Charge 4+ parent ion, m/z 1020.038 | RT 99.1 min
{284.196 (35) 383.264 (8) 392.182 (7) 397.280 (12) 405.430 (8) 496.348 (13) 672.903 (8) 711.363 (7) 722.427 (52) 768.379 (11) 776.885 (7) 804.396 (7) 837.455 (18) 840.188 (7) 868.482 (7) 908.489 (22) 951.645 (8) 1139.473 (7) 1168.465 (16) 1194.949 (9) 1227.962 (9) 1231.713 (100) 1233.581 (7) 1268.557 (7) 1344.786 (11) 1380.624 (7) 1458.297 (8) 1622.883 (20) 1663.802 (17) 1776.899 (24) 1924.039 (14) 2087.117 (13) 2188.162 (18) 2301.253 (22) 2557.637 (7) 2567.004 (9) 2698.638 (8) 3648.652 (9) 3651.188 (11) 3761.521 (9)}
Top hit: GLIIVGDMQHQEVDQILTYSTIYDLPILADPLSHLR [0.90]
PTMs: none | Matched intensity: 72% | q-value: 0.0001 | Neutral mass: 4076.123 Da | Residues whose order the peaks leave open: G1-I3, G6-D14, S20-T21, Y23-D24, P26-L28, P31-R36
Annotation:
284.196 → b3
383.264 → internal-IIVG
392.182 → internal-IYD
397.280 → b4
496.348 → b5
672.903 → y12++
722.427 → y6
768.379 → b14++
837.455 → y7
868.482 → y15++
908.489 → y8
1231.713 → y11
1344.786 → y12
1622.883 → y14
1663.802 → b15
1776.899 → b16
1924.039 → y17
2087.117 → y18
2188.162 → y19
2301.253 → y20

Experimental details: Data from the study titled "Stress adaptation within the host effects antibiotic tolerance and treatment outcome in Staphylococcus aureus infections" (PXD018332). Sample source (organism): Staphylococcus aureus. Sample details: extract: insoluble protein fraction, trypsin digest. Protease for the digest: trypsin. These spectra were measured on Q Exactive.